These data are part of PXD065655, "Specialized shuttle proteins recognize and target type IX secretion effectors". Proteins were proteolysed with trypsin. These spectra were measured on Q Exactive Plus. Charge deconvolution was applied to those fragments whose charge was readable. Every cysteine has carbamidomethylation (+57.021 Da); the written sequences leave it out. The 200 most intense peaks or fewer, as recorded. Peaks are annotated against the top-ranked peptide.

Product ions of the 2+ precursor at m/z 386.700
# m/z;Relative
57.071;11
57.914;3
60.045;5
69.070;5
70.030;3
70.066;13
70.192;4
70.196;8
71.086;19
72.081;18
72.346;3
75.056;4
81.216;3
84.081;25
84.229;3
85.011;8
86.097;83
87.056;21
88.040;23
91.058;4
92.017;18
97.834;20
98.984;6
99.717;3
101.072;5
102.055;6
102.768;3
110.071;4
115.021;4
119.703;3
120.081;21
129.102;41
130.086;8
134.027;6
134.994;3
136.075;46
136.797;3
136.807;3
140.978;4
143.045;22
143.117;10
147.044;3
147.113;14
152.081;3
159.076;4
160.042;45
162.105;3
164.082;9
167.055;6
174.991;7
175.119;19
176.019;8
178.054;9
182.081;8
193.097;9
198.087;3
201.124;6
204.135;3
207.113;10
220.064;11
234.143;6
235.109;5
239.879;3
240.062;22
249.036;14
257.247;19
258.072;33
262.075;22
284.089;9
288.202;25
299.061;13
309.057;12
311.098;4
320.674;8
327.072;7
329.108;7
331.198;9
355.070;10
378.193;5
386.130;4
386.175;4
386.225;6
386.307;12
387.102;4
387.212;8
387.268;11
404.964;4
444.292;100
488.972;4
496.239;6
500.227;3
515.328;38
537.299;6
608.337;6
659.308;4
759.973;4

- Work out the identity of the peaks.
  444.292: y(4) | 86.097: imm L/I | 515.328: y(5) | 258.072: b(2) | 288.202: y(2) | 88.040: imm D | 240.062: b(2)-H2O | 143.045: b(1) | 87.056: imm N | 175.119: y(1) | 72.081: imm V | 329.108: b(3) | 311.098: b(3)-H2O

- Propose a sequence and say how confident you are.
  (+27.99)-NDAGVIR (high)

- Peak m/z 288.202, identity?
  m/z 288.202 is labelled y(2), which refers to the last 2 residues (IR), charge 1+.

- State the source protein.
  Predicted pyrophosphatase or phosphodiesterase, AlkP superfamily (SAMN05444388_102662, A0A1M5JRF8), residues 252 to 258.

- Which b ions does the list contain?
  b1, b2 and b3.